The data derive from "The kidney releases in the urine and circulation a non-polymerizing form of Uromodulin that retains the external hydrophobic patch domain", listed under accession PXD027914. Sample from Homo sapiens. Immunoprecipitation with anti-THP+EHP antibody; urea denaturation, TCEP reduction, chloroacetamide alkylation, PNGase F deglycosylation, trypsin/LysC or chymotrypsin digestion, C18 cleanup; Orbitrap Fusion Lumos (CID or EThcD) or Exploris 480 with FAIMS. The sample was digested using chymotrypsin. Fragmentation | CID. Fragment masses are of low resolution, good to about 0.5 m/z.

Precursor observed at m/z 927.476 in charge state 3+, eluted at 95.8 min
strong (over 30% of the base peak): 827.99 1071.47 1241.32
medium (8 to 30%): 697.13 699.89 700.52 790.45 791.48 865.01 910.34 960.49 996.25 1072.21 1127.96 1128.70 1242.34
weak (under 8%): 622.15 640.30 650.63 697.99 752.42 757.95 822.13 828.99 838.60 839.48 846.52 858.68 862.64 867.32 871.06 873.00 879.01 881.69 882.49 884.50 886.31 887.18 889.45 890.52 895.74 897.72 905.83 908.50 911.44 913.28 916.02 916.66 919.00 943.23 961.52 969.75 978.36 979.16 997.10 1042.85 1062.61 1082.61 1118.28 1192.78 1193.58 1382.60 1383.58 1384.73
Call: GNEPEIGEALKEDVGPGKAVPREELF 99%
Mods: none; Formula: C122H194N32O42; Taxon: Homo sapiens; Order taken from the database: G1-E5, E8-D13, V14-K18, P21-F26
Ions assigned: 640.30 = b6, 697.13 = b7, 697.99 = b7 iso1, 699.89 = y13^2, 790.45 = y6, 889.45 = y7, 960.49 = y8, 961.52 = y8 iso1, 996.25 = b20^2, 1071.47 = y20^2, 1127.96 = y21^2, 1382.60 = b13